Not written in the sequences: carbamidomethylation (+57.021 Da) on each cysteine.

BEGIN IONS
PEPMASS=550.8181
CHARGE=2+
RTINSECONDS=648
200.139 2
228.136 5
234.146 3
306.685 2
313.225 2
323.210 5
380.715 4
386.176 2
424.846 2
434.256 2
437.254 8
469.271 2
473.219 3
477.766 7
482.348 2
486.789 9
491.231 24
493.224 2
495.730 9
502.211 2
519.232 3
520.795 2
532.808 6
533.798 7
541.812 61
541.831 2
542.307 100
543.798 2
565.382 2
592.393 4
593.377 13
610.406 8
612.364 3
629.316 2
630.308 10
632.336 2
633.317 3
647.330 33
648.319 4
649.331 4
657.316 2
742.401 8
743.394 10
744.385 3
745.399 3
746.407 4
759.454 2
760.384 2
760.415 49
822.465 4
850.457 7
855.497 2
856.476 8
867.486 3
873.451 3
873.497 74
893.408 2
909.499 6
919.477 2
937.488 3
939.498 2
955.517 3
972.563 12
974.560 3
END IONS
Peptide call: QVIIRPCSK
Match confidence: 0.99
Lower-ranked matches: none in contention
Modifications: only the fixed ones
Molecular formula: C47H85N15O13S
Mass error: +4.0 ppm
Cleavages seen: 7 of 8
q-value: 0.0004
Peak labels: p-NH3++ 542.307, y7+ 873.497, p-H2O++ 541.812, y6+ 760.415, y5+ 647.330, y4+ 491.231, b5-NH3+ 593.377, y8+ 972.563, y5-NH3+ 630.308, y6-NH3+ 743.394, y8++ 486.789, y6-H2O+ 742.401, y7++ 437.254, b5+ 610.406, y7-NH3+ 856.476, b8++ 477.766, b7-NH3+ 850.457, b3-H2O+ 323.210, b2+ 228.136, b5-H2O+ 592.393, y6++ 380.715, b8-NH3+ 937.488, y2+ 234.146, b7+ 867.486, y4-H2O+ 473.219, a3+ 313.225, a2+ 200.139, int(VIIR) 482.348, y7-H2O+ 855.497, y5-H2O+ 629.316

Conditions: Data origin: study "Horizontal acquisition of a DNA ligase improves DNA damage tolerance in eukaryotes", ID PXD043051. Sample organism: Adineta vaga. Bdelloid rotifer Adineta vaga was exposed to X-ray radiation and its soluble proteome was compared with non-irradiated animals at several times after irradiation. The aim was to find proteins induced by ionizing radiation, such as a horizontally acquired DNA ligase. Peptides were generated by digestion with trypsin. MS/MS acquired on timsTOF Pro.